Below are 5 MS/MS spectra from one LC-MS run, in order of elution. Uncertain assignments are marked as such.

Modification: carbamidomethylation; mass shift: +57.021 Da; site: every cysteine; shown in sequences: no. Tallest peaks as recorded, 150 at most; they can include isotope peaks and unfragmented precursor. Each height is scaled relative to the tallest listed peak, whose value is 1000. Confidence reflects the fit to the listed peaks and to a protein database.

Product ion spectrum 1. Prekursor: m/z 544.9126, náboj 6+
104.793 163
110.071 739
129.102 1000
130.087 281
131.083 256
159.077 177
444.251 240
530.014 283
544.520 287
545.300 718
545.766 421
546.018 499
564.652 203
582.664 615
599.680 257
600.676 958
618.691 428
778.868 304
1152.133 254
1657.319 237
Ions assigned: no assignments
Proposed peptides: no confident match

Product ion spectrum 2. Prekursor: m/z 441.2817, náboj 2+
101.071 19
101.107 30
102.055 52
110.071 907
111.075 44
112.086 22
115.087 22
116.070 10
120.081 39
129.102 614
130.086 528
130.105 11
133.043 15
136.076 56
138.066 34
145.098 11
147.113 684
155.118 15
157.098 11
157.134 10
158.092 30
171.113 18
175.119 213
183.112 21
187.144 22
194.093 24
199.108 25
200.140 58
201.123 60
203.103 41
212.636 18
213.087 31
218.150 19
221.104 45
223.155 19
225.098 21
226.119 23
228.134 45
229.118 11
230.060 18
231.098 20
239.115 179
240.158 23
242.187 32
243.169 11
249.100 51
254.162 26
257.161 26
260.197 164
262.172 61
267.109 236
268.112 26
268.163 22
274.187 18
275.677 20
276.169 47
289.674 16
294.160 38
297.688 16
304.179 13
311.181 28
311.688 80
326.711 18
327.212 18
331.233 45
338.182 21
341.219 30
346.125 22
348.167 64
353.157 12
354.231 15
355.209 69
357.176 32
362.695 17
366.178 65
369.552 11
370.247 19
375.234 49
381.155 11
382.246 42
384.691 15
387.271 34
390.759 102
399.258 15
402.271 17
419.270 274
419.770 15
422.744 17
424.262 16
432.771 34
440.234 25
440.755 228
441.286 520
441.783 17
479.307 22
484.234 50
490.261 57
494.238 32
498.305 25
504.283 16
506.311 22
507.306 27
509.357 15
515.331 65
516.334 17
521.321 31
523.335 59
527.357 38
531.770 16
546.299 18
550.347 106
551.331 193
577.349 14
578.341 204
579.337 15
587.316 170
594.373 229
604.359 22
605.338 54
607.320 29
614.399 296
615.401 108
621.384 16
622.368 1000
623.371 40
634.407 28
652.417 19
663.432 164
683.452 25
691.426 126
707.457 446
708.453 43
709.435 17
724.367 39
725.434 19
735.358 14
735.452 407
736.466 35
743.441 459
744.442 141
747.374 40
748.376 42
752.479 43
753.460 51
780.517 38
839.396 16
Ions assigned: y1 +K at 147.113, y2 +L at 260.197, y3 +A at 331.233, y5 +PV at 527.357, y6 +R at 683.452, y7 +P at 780.517, y7²⁺ at 390.759, b2 +TP at 199.108, b3 +R at 355.209, b5 +PV at 551.331, b5²⁺ at 276.169, b6 +A at 622.368, b6²⁺ at 311.688, b7 +L at 735.452, y1-H2O at 129.102, y1-NH3 at 130.086, y2-H2O at 242.187, y2-NH3 at 243.169, y7-NH3²⁺ at 382.246, b3-NH3 at 338.182, b6-H2O at 604.359, b6-NH3 at 605.338, a2 at 171.113, a3 at 327.212, a5 at 523.335, a6 at 594.373, a7 at 707.457, prec-NH3²⁺ at 432.771, int(PRPVA) at 521.321, int(PRPVAL) at 634.407, K immonium at 101.107, R-NH3 immonium at 112.086, y1-H2O M+1 at 130.105, b6 M+1 at 623.371
Proposed peptides: {"TPRPVALK": 0.85}
Precursor error: -0.7 ppm | Backbone bonds with an ion: 6 of 7 | Order taken from the database: P4-V5

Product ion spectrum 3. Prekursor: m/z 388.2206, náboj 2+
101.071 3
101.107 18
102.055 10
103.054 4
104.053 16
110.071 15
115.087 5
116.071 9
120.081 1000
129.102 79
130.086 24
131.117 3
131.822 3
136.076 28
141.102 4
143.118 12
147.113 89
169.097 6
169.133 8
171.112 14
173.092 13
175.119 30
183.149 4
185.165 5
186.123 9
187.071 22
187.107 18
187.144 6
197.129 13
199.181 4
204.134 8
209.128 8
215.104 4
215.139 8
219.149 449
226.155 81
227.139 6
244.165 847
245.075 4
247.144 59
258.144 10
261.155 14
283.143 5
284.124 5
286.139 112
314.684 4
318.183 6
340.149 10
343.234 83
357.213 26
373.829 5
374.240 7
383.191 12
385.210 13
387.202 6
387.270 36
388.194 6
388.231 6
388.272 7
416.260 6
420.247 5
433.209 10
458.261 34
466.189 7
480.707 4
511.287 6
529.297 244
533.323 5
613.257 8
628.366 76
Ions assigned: y1 +K at 147.113, y2 +P at 244.165, y3 +V at 343.234, y4 +D at 458.261, y5 +A at 529.297, y6 +V at 628.366, y6²⁺ at 314.684, b2 +FV at 247.144, b3 +A at 318.183, b4 +D at 433.209, y1-H2O at 129.102, y1-NH3 at 130.086, y2-H2O at 226.155, y2-NH3 at 227.139, y5-H2O at 511.287, a2 at 219.149, int(VA-CO) at 143.118, int(VP-CO) at 169.133, int(VA) at 171.112, int(AD) at 187.071, int(DV-CO) at 187.107, int(VP) at 197.129, int(DV) at 215.104, int(VAD) at 286.139, int(ADVP) at 383.191, int(VADV) at 385.210, K immonium at 101.107, F immonium at 120.081
Proposed peptides: {"FVADVPK": 0.98}
Precursor error: -1.2 ppm | Backbone bonds with an ion: 6 of 6 | Order taken from the database: none

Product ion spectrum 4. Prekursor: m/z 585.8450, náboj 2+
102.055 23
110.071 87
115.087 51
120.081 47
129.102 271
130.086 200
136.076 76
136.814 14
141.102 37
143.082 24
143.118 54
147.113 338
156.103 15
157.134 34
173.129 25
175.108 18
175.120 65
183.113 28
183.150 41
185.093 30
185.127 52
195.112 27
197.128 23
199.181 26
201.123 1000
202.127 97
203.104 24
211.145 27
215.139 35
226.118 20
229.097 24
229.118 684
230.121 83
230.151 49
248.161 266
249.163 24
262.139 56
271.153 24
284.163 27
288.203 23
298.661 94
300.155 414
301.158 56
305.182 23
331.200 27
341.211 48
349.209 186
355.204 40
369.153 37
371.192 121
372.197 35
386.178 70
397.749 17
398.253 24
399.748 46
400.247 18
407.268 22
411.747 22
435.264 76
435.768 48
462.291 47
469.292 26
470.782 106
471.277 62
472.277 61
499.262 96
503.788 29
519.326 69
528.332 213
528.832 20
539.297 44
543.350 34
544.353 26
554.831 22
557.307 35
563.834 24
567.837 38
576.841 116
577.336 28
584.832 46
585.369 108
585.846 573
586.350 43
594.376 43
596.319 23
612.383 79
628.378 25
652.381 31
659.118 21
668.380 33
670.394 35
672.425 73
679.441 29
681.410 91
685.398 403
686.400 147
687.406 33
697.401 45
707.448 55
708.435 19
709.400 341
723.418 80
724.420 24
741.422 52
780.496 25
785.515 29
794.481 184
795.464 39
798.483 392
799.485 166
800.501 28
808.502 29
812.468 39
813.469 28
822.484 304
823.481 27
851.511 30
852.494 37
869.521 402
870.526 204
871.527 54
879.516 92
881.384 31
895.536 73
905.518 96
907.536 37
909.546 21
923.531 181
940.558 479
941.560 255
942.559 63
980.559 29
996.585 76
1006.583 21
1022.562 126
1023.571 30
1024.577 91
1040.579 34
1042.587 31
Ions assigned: y1 +K at 147.113, y2 +T at 248.161, y3 +T at 349.209, y4 +L at 462.291, y6 +PL at 672.425, y7 +L at 785.515, y9²⁺ +NR at 528.332, b3 +DNR at 386.178, b4 +L at 499.262, b5 +P at 596.319, b5²⁺ at 298.661, b6 +L at 709.400, b6²⁺ at 355.204, b7 +L at 822.484, b7²⁺ at 411.747, b8 +T at 923.531, b9 +T at 1024.577, y1-H2O at 129.102, y1-NH3 at 130.086, y2-H2O at 230.151, y3-H2O at 331.200, y9-H2O²⁺ at 519.326, b3-NH3 at 369.153, b8-H2O at 905.518, b9-H2O²⁺ at 503.788, a8 at 895.536, a9 at 996.585, prec-H2O²⁺ at 576.841, prec-NH3²⁺ at 577.336, prec²⁺ at 585.846, y2 M+1 at 249.163, y9²⁺ M+1 at 528.832, prec²⁺ M+1 at 586.350, b7 M+1 at 823.481
Proposed peptides: {"DNRLPLLTTK": 0.99}
Precursor error: -1.2 ppm | Backbone bonds with an ion: 8 of 9 | Order taken from the database: N2-R3

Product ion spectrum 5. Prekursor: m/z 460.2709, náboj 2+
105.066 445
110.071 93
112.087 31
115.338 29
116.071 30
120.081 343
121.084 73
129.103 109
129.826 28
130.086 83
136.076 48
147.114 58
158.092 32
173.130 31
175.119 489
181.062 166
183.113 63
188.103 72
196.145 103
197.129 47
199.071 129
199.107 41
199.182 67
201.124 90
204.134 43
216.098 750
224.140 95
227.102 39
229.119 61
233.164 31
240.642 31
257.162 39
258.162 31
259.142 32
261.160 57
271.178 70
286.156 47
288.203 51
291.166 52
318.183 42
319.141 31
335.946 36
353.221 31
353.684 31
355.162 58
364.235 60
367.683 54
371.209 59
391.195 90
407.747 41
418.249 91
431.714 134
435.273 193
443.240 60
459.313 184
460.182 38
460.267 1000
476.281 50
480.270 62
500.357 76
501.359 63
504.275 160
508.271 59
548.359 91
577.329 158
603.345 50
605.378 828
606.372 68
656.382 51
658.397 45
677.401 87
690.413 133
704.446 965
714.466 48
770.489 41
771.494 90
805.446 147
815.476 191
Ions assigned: y1 +R at 175.119, y2 +L at 288.203, y3 +F at 435.273, y4 +I at 548.359, y5 +G at 605.378, y6 +V at 704.446, b2 +SQ at 216.098, y1-NH3 at 158.092, y2-NH3 at 271.178, y3-NH3 at 418.249, y7-NH3 at 815.476, b2-NH3 at 199.071, b4-NH3 at 355.162, a2 at 188.103, int(IF-CO) at 233.164, int(IF) at 261.160, int(GIF) at 318.183, R-NH3 immonium at 112.087, F immonium at 120.081, F immonium M+1 at 121.084
Proposed peptides: {"SQVGIFLR": 0.95}
Precursor error: -1.6 ppm | Backbone bonds with an ion: 6 of 7 | Order taken from the database: S1-Q2

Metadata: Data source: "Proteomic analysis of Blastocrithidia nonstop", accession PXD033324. Conditions of this sample: organism: Blastocrithidia nonstop; strain: p57; material: cells; extract: tryptic peptides (FASP). Proteins were cut into peptides with trypsin. Fragmentation by HCD; spectra measured on LTQ Orbitrap Elite.